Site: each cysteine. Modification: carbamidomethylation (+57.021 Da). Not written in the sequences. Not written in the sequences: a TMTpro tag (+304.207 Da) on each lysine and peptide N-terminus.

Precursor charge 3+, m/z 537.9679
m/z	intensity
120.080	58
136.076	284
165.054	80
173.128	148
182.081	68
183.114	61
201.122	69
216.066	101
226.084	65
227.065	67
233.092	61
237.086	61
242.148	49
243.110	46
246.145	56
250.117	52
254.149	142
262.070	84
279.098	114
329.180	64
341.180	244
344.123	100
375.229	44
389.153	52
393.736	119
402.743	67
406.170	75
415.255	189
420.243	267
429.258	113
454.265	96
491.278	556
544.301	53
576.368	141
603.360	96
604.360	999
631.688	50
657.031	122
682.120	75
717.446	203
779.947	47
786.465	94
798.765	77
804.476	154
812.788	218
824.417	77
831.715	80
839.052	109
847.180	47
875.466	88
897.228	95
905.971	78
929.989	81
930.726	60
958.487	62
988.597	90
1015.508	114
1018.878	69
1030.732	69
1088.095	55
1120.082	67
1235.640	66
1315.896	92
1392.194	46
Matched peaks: 182.081 y1 +Y, 420.243 b1 +D, 491.278 b2 +A, 604.360 b3 +L, 717.446 b4 +L, 804.476 b5 +S, 988.597 b7 +AL, 279.098 y2-NH3, 406.170 y3-H2O, 786.465 b5-H2O, 576.368 a3, 173.128 internal-LS-CO, 183.114 internal-LS-H2O, 201.122 internal-LS, 242.148 internal-IQ, 243.110 internal-QN, 329.180 internal-SIQ, 136.076 imm. Y
ID: DALLSALSIQNY
Conf.: near certain
Precursor mass error: -1.3 ppm; Share of listed intensity explained: 47%; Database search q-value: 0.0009; Protein match: Spectrin beta chain, non-erythrocytic 1 (SPTBN1, Q01082); Protein's organism: Homo sapiens; Precursor neutral mass: 1610.882 Da; Order not fixed by the main ion series: A6-L7, S8-N11

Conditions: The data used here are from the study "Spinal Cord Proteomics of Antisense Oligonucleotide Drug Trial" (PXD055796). The sample material stems from Homo sapiens. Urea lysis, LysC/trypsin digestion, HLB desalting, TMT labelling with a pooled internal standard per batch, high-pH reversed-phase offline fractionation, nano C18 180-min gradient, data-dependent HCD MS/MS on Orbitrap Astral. Sample details: run type: fraction series; material: spinal cord tissue; extract: high-pH reversed-phase peptide fraction; fraction: 06. Proteins were cut into peptides with trypsin. Fragmentation by HCD; spectra measured on Orbitrap Astral.